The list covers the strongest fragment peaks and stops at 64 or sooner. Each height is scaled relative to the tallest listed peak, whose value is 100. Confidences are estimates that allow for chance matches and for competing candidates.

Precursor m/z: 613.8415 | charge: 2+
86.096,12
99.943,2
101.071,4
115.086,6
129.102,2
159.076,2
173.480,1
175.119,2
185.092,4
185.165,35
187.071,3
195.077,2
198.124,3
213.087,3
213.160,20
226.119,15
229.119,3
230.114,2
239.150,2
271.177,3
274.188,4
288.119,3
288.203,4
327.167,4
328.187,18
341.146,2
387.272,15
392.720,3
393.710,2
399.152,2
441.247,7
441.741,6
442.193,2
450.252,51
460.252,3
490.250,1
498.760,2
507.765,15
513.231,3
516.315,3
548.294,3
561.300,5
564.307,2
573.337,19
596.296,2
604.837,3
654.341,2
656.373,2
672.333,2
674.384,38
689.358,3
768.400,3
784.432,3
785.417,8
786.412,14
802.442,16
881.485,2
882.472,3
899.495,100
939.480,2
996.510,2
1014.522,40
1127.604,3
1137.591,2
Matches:
- VLDPQTGEVRL (confident)
Modified residues: none; Bonds covered: 10 of 10; Organism: Homo sapiens
Fragment annotation: 86.096 is imm(L/I); 101.071 is imm(Q); 159.076 is internal TG; 185.092 is internal DP-CO; 185.165 is a2; 187.071 is internal GE; 198.124 is internal PQ-CO; 213.087 is internal DP; 213.160 is b2; 226.119 is internal PQ; 229.119 is internal LD; 230.114 is internal QT; 271.177 is y2-NH3; 288.119 is internal TGE; 288.203 is y2; 327.167 is internal PQT; 328.187 is b3; 341.146 is internal DPQ; 387.272 is y3; 392.720 is y7-H2O++; 441.247 is y8-H2O++; 441.741 is y8-NH3++; 442.193 is internal DPQT; 450.252 is y8++; 498.760 is y9-H2O++; 507.765 is y9++; 513.231 is internal PQTGE; 516.315 is y4; 548.294 is b10++; 564.307 is y10++; 573.337 is y5; 604.837 is precursor-H2O++; 654.341 is b6; 656.373 is y6-H2O; 674.384 is y6; 784.432 is y7-H2O; 785.417 is y7-NH3; 802.442 is y7; 881.485 is y8-H2O; 882.472 is y8-NH3; 899.495 is y8; 939.480 is b9; 996.510 is y9-H2O; 1014.522 is y9; 1127.604 is y10

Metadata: Source organism: Homo sapiens. Recorded for this sample: run type: fraction series; strain: SK-N-MC expressing HLA-A*02:01; material: cells; health: Ewing sarcoma; treatment: interferon gamma; dose: 100 IU/mL; time: 24 h; extract: HLA class I peptides (bb7.2 immunoprecipitation); fraction: 9. The peptides under study were measured in the absence of a protease digestion step. The instrument in this experiment was Orbitrap Fusion; ions were fragmented by HCD.